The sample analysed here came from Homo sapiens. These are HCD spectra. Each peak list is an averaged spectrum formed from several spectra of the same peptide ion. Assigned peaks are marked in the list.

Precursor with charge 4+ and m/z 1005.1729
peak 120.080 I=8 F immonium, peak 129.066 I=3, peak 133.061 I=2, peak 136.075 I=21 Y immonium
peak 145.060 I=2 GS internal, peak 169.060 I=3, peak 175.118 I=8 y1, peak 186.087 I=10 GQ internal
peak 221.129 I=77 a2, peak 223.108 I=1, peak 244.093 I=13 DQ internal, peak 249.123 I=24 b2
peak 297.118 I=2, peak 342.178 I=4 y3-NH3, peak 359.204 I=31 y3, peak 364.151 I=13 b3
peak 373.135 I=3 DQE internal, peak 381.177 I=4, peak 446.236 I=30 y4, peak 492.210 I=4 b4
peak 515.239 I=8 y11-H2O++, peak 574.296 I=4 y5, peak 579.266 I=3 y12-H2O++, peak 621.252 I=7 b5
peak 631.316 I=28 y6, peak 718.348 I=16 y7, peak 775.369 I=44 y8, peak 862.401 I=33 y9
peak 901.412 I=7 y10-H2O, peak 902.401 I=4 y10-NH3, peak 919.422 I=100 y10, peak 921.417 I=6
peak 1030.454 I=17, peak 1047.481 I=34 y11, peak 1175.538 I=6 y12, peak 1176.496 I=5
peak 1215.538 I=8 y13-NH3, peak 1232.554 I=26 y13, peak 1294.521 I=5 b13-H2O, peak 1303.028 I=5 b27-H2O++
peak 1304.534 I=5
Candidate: TFDQEGSSTGQSSSHGQHGSGSSQSSSYGQQGSGSGQSPSR
Chance of being right: 0.90
Chemical formula: C156H237N55O71 | Bonds covered: 16 of 40 | Protein match: Hornerin (HRNR, Q86YZ3) | Taxon: Homo sapiens | Order not shown by the fragments: T1-F2, G6-Y28, P39-S40